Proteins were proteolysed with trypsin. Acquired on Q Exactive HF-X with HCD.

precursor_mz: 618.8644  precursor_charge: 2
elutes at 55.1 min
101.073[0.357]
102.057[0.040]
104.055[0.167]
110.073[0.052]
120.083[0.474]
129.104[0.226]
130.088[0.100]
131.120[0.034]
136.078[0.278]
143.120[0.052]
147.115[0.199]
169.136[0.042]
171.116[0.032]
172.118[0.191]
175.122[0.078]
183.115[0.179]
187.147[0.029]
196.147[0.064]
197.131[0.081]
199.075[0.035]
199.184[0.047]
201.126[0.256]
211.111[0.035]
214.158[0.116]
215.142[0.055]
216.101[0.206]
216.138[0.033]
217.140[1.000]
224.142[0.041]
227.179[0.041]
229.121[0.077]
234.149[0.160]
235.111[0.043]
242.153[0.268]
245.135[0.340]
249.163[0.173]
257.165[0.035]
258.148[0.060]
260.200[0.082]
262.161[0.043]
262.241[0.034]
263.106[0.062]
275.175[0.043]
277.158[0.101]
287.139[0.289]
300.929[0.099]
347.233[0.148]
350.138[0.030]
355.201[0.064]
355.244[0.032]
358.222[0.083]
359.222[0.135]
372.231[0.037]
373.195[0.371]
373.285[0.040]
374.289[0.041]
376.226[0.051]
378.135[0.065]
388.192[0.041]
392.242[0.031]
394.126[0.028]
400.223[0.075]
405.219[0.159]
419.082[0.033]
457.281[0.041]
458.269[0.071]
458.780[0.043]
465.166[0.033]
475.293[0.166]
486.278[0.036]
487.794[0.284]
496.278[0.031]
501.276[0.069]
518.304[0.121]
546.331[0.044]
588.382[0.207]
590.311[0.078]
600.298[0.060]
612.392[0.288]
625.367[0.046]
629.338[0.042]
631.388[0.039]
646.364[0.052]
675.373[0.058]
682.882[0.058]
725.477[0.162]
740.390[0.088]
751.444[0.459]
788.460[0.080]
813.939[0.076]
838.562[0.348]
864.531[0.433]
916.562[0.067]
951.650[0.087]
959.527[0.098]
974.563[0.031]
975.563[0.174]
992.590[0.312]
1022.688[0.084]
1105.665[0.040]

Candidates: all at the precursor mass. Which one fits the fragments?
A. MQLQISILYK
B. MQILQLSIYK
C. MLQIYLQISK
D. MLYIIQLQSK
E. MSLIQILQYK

C

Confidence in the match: firm, 99%
Ion assignments: {"217.140": "a_2", "751.444": "y_6", "864.531": "y_7", "373.195": "b_3", "101.073": "Q immonium", "245.135": "b_2", "992.590": "y_8", "487.794": "y_8-18^2", "136.078": "Y immonium", "242.153": "LQ internal", "201.126": "IS internal", "129.104": "y_1-18", "588.382": "y_5", "147.115": "y_1", "183.115": "IS-18 internal", "975.563": "y_8-17", "249.163": "IY-28 internal", "104.055": "M immonium", "475.293": "y_4", "234.149": "y_2", "405.219": "QIY internal", "347.233": "y_3", "518.304": "LQIY internal", "214.158": "LQ-28 internal", "277.158": "IY internal", "130.088": "y_1-17", "458.269": "y_4-17", "376.226": "y_6^2", "457.281": "y_4-18", "486.278": "b_4", "216.138": "y_2-18"}